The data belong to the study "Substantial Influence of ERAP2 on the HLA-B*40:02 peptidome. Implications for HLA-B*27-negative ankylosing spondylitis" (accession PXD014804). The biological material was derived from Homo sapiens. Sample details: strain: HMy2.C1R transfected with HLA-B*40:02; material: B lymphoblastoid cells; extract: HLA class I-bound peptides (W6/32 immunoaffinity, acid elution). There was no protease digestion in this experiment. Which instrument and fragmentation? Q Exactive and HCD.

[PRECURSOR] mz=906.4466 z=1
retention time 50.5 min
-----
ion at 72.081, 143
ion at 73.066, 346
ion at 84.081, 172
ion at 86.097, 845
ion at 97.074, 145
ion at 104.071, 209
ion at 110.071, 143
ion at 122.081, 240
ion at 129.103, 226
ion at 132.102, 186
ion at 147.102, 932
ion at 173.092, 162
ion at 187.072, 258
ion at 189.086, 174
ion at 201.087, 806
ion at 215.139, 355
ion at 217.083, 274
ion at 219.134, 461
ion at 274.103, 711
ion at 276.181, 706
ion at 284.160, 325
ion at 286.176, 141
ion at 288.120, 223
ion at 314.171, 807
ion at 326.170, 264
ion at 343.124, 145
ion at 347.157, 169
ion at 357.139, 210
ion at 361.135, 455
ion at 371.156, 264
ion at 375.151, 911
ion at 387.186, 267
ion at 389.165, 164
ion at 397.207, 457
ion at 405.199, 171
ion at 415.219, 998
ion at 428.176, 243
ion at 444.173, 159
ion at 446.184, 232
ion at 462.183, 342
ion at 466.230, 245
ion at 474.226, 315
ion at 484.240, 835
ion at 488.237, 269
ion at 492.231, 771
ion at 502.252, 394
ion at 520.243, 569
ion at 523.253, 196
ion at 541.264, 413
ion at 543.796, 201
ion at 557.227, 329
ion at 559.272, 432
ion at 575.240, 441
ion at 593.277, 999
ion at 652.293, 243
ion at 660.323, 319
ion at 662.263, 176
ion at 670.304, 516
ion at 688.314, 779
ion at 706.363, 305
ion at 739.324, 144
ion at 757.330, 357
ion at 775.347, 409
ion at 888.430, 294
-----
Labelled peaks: 132.102 (y1), 219.134 (y2), 405.199 (y4), 492.231 (y5), 593.277 (y6), 706.363 (y7), 201.087 (b2), 314.171 (b3), 415.219 (b4), 502.252 (b5), 559.272 (b6), 688.314 (b7), 775.347 (b8), 387.186 (y4-H2O), 397.207 (b4-H2O), 484.240 (b5-H2O), 541.264 (b6-H2O), 670.304 (b7-H2O), 757.330 (b8-H2O), 173.092 (a2), 286.176 (a3), 660.323 (a7), 888.430 (parent-H2O), 187.072 (internal GE), 189.086 (internal TS), 215.139 (internal IT), 217.083 (internal ES), 274.103 (internal SGE), 361.135 (internal SGES), 375.151 (internal TSGE), 86.097 (imm L/I)
Possible peptides:
1) AEITSGESL [very strong, 99%]
PTMs: none
Share of listed intensity explained: 63%
Bond coverage: 7 of 8
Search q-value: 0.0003
Protein match: RING finger protein 215 (RNF215, Q9Y6U7)
Location: 202-210
Organism: Homo sapiens
Order not fixed by the main ion series: A1-E2